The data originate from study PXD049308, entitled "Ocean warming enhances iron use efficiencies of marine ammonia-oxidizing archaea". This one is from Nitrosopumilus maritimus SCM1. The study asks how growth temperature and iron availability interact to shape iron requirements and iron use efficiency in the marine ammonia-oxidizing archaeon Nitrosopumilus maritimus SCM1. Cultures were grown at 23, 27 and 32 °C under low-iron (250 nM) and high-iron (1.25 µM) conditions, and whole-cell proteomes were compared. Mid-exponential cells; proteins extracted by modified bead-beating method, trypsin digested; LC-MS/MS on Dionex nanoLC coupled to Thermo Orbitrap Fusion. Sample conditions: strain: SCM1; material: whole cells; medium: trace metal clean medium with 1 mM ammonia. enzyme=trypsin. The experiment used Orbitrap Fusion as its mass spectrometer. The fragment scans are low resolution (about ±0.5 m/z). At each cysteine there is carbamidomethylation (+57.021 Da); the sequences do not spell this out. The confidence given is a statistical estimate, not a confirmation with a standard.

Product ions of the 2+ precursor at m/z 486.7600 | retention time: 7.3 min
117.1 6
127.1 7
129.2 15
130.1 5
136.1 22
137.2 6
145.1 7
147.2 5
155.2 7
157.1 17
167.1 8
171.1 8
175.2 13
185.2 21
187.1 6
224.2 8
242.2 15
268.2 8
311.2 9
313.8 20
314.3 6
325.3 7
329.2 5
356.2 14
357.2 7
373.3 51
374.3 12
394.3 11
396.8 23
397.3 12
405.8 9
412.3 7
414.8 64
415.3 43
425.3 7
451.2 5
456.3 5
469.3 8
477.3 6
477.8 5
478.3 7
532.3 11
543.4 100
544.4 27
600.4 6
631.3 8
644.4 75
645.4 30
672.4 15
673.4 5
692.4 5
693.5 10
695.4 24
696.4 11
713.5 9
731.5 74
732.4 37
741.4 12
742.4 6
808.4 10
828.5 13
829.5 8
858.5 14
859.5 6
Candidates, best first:
#1 SGPSTGLPTR (prob. 0.99)
PTMs: none | Molecular formula: C40H69N13O15 | Error: +1.9 ppm | Intensity explained: 59% | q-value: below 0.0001 | Neutral mass: 971.505 Da | Stretches of unproven order: S1-G2, G6-L7, P8-T9
Explained peaks: a2 at 117.1, b2-18 at 127.1, b2 at 145.1, y1-18 at 157.1, y1 at 175.2, b3-18 at 224.2, b3 at 242.2, b4-18 at 311.2, b4 at 329.2, y3-17 at 356.2, y3 at 373.3, y3 13C at 374.3, b5-18 at 412.3, y8(2+) at 414.8, prec-18(2+) at 477.8, y5 at 543.4, y5 13C at 544.4, b7 at 600.4, y6 at 644.4, y6 13C at 645.4, y7-18 at 713.5, y7 at 731.5, y7 13C at 732.4, y8 at 828.5, y8 13C at 829.5